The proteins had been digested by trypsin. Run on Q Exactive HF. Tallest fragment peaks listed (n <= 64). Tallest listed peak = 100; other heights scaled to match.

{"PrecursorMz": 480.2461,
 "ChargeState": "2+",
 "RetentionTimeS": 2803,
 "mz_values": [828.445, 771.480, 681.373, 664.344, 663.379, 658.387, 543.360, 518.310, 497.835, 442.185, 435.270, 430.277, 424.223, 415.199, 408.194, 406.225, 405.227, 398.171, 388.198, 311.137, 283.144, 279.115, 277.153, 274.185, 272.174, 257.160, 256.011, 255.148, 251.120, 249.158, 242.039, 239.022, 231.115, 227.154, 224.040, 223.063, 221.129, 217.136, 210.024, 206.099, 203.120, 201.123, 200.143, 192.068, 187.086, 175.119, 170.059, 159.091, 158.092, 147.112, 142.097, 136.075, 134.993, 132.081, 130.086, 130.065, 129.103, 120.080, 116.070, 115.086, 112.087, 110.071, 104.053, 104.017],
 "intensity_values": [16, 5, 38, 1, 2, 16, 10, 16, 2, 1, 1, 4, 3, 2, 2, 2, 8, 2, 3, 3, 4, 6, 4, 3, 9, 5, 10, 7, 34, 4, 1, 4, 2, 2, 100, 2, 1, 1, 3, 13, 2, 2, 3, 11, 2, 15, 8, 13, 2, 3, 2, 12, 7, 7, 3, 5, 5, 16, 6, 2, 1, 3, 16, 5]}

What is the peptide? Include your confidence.
* MFYLMVR (99%)

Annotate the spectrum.
mz,ion
104.05,imm. M
112.09,imm. R-NH3
120.08,imm. F
136.08,imm. Y
158.09,y1-NH3
175.12,y1
251.12,a2
257.16,y2-NH3
274.19,y2
279.12,b2
388.20,y3-NH3
405.23,y3
408.19,internal YLM
424.22,internal FYL
518.31,y4
664.34,y5-NH3
681.37,y5
828.45,y6

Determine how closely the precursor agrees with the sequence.
Theoretical m/z 480.2457; mass error +0.8 ppm.

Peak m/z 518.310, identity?
m/z: 518.310 | Ion: y4 | Description: the last 4 residues (LMVR), charge 1+